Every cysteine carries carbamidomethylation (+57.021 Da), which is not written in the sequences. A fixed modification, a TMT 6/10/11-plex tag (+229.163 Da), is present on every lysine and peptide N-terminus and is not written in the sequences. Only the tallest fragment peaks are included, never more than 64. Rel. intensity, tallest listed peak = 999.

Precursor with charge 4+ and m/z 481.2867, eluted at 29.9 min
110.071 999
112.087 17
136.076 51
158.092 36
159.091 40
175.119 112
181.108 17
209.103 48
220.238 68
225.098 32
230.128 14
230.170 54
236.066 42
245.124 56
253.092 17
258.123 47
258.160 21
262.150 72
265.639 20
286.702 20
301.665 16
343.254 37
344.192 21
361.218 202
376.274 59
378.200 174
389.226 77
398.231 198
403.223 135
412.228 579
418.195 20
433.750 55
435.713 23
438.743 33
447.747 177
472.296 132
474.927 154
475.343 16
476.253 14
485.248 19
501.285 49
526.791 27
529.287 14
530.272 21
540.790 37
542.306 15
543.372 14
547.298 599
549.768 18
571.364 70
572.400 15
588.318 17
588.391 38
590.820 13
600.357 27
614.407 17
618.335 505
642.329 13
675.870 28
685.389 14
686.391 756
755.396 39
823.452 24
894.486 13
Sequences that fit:
1) VDGVYDKDPVK, probability 90%
PTMs: only the fixed ones; Monoisotopic mass: 1921.1129 Da; Error: +2.5 ppm; Share of listed intensity explained: 5%; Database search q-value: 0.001; Protein match: Uridylate kinase (pyrH, A0ABX6NEZ3); Location: 164-174; Observed mass: 1921.118 Da
Annotation:
* 376.27 = y1
* 475.34 = y2
* 572.40 = y3
* 286.70 = y3(2+)
* 501.29 = b3
* 600.36 = b4
* 675.87 = b8(2+)
* 136.08 = imm(Y)
* 230.17 = intact tag
Another precursor seems to contribute: LEVDHAWVSR, charge 3, m/z 480.93; its peaks: y1 175.12, y2 262.15, y3 361.22, b2 472.30, y4 547.30, b3 571.36, y5 618.34, b4 686.39, y6 755.40, b5 823.45, b6 894.49

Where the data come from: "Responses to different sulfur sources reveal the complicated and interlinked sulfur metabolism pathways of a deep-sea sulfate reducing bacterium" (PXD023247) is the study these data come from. This sample is of Oceanidesulfovibrio marinus origin. enzyme=trypsin. The spectra come from Q Exactive Plus, and fragmentation was by HCD.